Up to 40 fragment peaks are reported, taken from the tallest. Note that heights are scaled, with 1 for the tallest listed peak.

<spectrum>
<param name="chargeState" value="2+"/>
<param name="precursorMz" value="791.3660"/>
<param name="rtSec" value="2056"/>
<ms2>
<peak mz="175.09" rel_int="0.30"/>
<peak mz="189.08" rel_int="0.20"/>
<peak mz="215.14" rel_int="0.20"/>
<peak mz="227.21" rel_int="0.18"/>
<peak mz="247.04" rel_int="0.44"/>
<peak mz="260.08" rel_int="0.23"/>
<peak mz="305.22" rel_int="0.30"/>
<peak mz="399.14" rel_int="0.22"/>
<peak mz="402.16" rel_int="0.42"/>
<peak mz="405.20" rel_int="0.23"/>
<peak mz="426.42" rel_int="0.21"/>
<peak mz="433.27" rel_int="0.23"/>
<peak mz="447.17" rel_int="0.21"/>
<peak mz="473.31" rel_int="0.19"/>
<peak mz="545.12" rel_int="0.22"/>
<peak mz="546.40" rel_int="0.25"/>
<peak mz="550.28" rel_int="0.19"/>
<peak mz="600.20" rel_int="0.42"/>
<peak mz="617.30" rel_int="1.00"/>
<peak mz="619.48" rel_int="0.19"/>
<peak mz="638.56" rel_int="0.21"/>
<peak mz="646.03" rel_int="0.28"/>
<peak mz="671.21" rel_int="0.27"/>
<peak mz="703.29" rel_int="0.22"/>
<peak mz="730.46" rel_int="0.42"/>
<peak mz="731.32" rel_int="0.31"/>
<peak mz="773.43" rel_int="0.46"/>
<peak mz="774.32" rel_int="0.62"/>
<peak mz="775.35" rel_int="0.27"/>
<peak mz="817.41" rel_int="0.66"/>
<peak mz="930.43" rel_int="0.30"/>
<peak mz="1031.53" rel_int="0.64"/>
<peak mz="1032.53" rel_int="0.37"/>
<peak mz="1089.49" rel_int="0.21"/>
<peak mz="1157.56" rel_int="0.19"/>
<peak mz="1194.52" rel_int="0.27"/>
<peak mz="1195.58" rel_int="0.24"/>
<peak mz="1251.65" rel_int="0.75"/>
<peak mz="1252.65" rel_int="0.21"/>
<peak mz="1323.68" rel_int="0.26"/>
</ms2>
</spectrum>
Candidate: GMAAGYTLSLPDDDR
Conf.: very high, 99%
PTMs: none | Elemental formula: C66H104N18O25S | Backbone bonds with an ion: 11 of 14 | Neutral mass: 1580.717 Da | Order not shown by the fragments: G1-M2, P11-D12
Peak identities:
- y1, 175.09
- b2, 189.08
- b3, 260.08
- y3, 405.20
- y5, 617.30
- y6, 730.46
- y7, 817.41
- y8, 930.43
- y9, 1031.53
- y9 M+1, 1032.53
- y10, 1194.52
- y10 M+1, 1195.58
- y11, 1251.65
- y11 M+1, 1252.65

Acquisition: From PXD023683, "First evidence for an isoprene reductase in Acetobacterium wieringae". The sample: organism: enrichment culture (Acetobacterium wieringae and Comamonas sp.); material: cells; medium: H2/bicarbonate minimal medium; treatment: isoprene; time: 10 days. Protease used: trypsin. Setup: Orbitrap Fusion Lumos, HCD. MS2 resolution: low (0.5 m/z tolerance).